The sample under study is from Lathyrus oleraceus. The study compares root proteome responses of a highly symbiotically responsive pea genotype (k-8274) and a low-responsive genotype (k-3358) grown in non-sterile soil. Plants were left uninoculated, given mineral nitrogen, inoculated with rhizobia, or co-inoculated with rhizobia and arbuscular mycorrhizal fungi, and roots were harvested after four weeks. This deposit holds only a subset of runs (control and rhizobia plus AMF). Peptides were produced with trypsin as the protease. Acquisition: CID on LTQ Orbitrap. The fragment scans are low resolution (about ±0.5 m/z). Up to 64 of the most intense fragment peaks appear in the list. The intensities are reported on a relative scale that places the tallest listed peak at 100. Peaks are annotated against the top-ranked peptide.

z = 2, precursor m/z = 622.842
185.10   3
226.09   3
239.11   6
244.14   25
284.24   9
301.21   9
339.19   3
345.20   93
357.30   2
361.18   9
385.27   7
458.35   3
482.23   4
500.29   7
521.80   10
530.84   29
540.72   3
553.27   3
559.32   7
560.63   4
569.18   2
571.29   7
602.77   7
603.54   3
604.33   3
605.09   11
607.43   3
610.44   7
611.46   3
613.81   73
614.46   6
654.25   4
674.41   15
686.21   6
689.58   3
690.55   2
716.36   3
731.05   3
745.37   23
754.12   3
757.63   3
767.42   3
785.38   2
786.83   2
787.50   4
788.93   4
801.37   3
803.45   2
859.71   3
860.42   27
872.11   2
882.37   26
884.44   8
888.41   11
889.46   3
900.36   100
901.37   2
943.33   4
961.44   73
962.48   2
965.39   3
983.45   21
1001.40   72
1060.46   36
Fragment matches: 244.14 y2 | 345.20 y3 | 458.35 y4 | 559.32 y5 | 674.41 y6 | 745.37 y7 | 860.42 y8 | 961.44 y9 | 1060.46 y10 | 530.84 y10²⁺ | 185.10 b2 | 284.24 b3 | 385.27 b4 | 500.29 b5 | 571.29 b6 | 787.50 b8 | 900.36 b9 | 1001.40 b10 | 226.09 y2-H2O | 521.80 y10-H2O²⁺ | 482.23 b5-H2O | 553.27 b6-H2O | 882.37 b9-H2O | 983.45 b10-H2O | 357.30 a4 | 613.81 prec-H2O²⁺ | 901.37 b9+i | 962.48 y9+i
Sequence: ALVTDADTLTPK, near certain
Molecular formula: C54H93N13O20
Theoretical neutral mass: 1243.6660 Da
Matched intensity: 82%
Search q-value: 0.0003